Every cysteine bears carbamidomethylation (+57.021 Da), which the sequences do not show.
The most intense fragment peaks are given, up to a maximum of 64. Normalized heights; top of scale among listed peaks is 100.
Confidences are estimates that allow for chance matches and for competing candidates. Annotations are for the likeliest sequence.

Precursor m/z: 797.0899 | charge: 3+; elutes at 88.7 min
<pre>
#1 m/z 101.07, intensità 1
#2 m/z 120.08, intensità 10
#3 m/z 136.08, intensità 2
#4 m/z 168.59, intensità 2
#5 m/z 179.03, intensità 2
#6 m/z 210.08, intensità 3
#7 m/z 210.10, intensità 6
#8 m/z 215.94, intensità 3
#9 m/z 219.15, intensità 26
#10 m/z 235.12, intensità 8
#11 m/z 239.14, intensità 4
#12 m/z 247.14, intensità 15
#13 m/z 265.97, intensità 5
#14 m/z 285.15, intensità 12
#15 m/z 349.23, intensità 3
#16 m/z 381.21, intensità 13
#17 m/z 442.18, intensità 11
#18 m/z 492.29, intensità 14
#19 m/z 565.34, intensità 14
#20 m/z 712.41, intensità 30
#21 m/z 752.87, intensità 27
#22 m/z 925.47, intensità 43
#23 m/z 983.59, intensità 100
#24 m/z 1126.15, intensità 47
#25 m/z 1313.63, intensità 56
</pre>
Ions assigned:
  712.41 y6+
  219.15 a2+
  247.14 b2+
  565.34 y5+
  381.21 y3+
  285.15 internal VGQ
  120.08 immonium F
  239.14 y4-NH3++
  101.07 immonium Q
Shortlist:
1) VFVGQVPHEVTQDQIFALFSK 60%

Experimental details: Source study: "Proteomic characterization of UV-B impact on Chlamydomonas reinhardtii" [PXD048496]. Taxon: Chlamydomonas reinhardtii. Recorded for this sample: material: cells, membrane-enriched pellet; treatment: UV-B; time: 16 h; medium: High Salt Medium. Protease: trypsin. Run on Q Exactive HF.